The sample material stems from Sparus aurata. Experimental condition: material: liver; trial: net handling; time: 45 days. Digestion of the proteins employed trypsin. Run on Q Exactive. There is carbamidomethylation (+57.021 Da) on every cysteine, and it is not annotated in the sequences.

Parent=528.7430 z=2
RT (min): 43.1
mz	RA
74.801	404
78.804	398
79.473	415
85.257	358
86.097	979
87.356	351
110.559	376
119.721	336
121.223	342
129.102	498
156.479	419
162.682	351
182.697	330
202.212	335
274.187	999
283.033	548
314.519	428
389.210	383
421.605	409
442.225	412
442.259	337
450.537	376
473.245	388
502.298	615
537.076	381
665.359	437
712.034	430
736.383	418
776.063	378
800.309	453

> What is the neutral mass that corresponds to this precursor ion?
The calculation (m/z − 1.00728) × 2 returns 1055.471 Da.

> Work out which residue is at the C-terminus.
That is arginine (R).

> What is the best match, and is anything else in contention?
SGSCYLDVR - 99%

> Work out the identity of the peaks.
86.097 -> immonium L/I, 274.187 -> y2, 389.210 -> y3, 502.298 -> y4, 665.359 -> y5

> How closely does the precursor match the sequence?
From the calculated m/z, 528.7426, an error of +0.8 ppm follows.

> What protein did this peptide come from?
Fibrillin-1 (FBN1, A0A671W8Z4), residues 1463 to 1471.

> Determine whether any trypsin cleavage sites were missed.
Missed sites: 0.